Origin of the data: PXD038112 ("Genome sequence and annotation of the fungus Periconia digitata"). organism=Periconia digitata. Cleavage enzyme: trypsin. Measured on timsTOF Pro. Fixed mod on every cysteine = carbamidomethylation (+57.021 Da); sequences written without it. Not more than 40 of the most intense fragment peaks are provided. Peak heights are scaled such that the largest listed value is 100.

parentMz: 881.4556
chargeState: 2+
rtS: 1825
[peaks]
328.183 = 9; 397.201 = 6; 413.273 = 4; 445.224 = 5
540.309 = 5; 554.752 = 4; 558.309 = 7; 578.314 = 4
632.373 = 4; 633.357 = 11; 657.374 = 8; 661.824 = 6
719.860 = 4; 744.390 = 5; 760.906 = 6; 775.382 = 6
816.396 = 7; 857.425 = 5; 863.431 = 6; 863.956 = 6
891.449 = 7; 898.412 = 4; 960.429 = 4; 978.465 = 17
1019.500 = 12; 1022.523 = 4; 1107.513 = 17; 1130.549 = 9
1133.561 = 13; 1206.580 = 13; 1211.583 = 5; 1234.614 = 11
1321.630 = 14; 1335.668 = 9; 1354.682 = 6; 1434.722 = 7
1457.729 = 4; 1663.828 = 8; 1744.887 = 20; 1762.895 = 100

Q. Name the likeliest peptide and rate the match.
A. VLDISTNNCIVEVSAK - 0.99

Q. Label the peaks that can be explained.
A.
- b3, 328.18
- y6, 632.37
- y14²⁺, 775.38
- b8, 857.43
- y9, 1019.50
- b10, 1130.55
- y10, 1133.56
- y11, 1234.61
- y12, 1321.63
- y13, 1434.72
- b13, 1457.73

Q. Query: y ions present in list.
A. y6, y9, y10, y11, y12, y13 and y14.

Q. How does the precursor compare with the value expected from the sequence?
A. The calculated m/z comes out at 881.4562, for an error of -0.7 ppm.

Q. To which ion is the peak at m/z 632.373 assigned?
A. Ion y6 is the peak at m/z 632.373: the last 6 residues (VEVSAK), charge 1+.